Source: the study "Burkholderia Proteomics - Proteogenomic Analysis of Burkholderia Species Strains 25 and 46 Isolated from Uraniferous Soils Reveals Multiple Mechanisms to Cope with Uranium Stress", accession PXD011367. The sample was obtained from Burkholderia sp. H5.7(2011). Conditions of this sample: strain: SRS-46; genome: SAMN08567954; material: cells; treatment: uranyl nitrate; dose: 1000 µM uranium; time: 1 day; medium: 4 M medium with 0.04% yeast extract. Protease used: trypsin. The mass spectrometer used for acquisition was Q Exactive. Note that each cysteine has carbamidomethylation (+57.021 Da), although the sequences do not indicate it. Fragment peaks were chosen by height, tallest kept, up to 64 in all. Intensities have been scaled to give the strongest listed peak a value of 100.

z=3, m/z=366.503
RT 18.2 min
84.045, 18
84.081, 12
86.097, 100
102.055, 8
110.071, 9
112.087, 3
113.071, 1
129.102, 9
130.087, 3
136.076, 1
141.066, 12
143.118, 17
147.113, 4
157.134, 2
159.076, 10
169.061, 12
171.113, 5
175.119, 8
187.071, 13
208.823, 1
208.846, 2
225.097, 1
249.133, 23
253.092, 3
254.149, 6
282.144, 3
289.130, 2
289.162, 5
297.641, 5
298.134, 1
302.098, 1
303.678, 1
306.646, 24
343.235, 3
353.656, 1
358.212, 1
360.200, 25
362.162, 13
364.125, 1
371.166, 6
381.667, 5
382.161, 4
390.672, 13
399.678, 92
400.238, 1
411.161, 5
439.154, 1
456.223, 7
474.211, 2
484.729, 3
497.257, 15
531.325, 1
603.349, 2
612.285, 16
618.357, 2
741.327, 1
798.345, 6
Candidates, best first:
1. EGLGEDHANR (prob. 50%)
2. EGIGEDHANR (prob. 50%)
The I/L forms fit the peaks equally well.
Annotated peaks (top candidate):
84.045	Imm-E-18
86.097	Imm-L/I
102.055	a1
110.071	Imm-H
112.087	Imm-R-17
143.118	internal GL-28
159.076	a2
169.061	b2-18
171.113	internal GL
175.119	y1
187.071	b2
225.097	internal DH-28
249.133	y4^2
253.092	internal DH
282.144	b3-18
289.162	y2
297.641	y5-18^2
298.134	y5-17^2
302.098	internal GED
306.646	y5^2
360.200	y3
362.162	y6-18^2
371.166	y6^2
390.672	y7-18^2
399.678	y7^2
439.154	internal GEDH
456.223	y8^2
484.729	y9^2
497.257	y4
612.285	y5
741.327	y6
798.345	y7